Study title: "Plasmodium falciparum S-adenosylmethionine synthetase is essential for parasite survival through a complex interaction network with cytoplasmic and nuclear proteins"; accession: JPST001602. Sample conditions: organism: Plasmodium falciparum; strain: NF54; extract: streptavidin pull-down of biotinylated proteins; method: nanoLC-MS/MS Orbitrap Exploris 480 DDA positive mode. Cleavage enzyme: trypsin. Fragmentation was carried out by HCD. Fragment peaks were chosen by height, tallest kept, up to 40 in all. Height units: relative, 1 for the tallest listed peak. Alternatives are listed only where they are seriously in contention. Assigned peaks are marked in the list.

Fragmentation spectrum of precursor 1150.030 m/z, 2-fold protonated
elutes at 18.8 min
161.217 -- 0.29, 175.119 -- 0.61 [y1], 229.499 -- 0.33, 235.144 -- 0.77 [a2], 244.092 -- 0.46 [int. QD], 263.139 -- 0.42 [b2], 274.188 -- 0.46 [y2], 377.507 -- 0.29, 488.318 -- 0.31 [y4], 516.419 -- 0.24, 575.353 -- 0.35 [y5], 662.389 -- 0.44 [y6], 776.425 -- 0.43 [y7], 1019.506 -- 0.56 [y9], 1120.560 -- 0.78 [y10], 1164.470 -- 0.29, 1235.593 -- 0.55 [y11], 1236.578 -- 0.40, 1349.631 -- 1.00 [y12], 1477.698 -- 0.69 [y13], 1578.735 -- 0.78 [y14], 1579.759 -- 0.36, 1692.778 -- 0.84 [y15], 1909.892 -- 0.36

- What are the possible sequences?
  YVQDTNTQNDTNENSSTIVR [confident, 99%]

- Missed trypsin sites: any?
  No site was missed.

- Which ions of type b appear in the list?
  b2.